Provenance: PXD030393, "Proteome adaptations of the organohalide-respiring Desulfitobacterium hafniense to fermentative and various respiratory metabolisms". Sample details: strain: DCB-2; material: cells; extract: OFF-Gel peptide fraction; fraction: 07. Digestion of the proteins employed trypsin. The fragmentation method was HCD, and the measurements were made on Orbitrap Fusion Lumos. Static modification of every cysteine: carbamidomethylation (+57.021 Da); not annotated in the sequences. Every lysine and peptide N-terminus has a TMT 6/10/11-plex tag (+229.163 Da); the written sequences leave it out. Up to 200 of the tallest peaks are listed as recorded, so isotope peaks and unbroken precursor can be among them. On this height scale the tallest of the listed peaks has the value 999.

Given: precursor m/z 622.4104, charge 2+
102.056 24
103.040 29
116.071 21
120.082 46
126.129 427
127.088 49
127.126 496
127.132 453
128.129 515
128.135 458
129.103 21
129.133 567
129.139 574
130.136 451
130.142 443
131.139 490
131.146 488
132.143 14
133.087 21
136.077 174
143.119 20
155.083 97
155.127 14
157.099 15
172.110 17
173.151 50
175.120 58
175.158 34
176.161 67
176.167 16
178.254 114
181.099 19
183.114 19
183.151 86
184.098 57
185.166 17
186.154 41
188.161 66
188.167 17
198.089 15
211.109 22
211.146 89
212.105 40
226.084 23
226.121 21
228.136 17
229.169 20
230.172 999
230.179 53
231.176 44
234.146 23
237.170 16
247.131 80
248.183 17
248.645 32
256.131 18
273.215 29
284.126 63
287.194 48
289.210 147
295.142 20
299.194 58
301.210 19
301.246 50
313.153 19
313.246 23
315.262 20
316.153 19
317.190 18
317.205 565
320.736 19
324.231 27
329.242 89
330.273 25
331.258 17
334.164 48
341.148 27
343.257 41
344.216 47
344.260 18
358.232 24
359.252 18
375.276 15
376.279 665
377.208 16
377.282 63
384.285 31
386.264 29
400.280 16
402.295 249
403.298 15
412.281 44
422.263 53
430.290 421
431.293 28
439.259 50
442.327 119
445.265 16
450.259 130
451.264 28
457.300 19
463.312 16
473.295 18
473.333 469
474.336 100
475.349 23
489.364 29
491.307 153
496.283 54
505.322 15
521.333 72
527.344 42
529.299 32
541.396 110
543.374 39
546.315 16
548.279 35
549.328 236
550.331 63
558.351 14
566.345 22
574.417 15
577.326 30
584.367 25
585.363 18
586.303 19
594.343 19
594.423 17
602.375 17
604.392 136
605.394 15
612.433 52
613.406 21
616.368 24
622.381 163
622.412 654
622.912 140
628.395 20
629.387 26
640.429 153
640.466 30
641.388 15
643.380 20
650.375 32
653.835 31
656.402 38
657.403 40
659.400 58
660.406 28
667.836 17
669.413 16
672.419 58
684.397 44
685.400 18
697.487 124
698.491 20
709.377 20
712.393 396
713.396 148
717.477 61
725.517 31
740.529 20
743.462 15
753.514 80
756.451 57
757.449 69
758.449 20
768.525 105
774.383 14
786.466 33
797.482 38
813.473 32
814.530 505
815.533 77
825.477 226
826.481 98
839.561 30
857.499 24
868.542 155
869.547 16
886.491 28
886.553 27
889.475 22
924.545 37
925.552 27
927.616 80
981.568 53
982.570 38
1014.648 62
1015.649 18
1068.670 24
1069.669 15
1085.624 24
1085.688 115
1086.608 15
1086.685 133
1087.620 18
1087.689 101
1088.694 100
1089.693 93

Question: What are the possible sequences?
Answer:
1. SLPLIDK 0.99

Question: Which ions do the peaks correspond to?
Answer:
230.172: tag ion
376.279: y1
622.412: parent++
129.139: reporter ion
129.133: reporter ion
317.205: b1
128.129: reporter ion
814.530: y5
127.126: reporter ion
131.139: reporter ion
131.146: reporter ion
128.135: reporter ion
127.132: reporter ion
130.136: reporter ion
130.142: reporter ion
126.129: reporter ion
430.290: b2
402.295: a2
868.542: b6
491.307: y2
640.429: b4
289.210: a1
622.912: parent++ isotope
604.392: y3
753.514: b5
927.616: y6
815.533: y5 isotope
377.282: y1 isotope
717.477: y4
612.433: a4
439.259: int PLID
412.281: b2-H2O
231.176: tag ion isotope
527.344: b3
725.517: a5
431.293: b2 isotope
324.231: int LPL
613.406: parent-H2O++
473.295: y2-H2O
359.252: y1-NH3
869.547: b6 isotope
605.394: y3 isotope
403.298: a2 isotope
132.143: reporter ion isotope

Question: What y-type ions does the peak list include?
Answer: y1, y2, y3, y4, y5 and y6.

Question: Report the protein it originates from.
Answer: IMP dehydrogenase (Dhaf_3214, B8G1I1), residues 196 to 202.